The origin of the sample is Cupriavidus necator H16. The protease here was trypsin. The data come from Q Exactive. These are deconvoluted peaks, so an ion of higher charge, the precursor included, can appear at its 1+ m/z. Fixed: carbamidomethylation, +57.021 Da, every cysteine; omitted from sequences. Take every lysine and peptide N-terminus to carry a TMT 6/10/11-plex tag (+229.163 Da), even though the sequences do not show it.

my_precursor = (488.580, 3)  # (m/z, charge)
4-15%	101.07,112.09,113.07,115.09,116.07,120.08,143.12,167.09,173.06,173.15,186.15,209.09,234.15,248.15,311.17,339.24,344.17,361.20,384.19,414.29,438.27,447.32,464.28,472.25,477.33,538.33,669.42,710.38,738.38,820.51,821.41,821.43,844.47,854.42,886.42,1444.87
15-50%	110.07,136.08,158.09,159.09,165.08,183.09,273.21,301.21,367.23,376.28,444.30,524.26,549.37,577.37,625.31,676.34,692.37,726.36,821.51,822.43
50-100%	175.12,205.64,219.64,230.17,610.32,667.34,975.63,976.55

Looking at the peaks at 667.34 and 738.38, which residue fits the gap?
Subtraction gives 71.04, which matches the residue mass of alanine (A) (71.04).

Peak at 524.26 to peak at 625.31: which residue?
The spacing comes out at 101.05. That corresponds to threonine (T), residue mass 101.05.

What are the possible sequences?
AHGDGATTYWR
P(correct): 99%
Runners-up: none close

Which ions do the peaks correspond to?
230.17 [whole tag], 667.34 [b5], 175.12 [y1], 610.32 [b4], 219.64 [b2^2], 110.07 [imm(H)], 301.21 [b1], 136.08 [imm(Y)], 726.36 [y5], 625.31 [y4], 159.09 [imm(W)], 524.26 [y3], 158.09 [y1-NH3], 273.21 [a1], 112.09 [imm(R-NH3)], 361.20 [y2], 248.15 [b3^2], 344.17 [y2-NH3], 854.42 [y7], 438.27 [b2], 738.38 [b6], 821.41 [b7-H2O], 710.38 [a6]

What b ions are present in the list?
b1, b2, b3, b4, b5 and b6.

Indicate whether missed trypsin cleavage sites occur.
None were missed.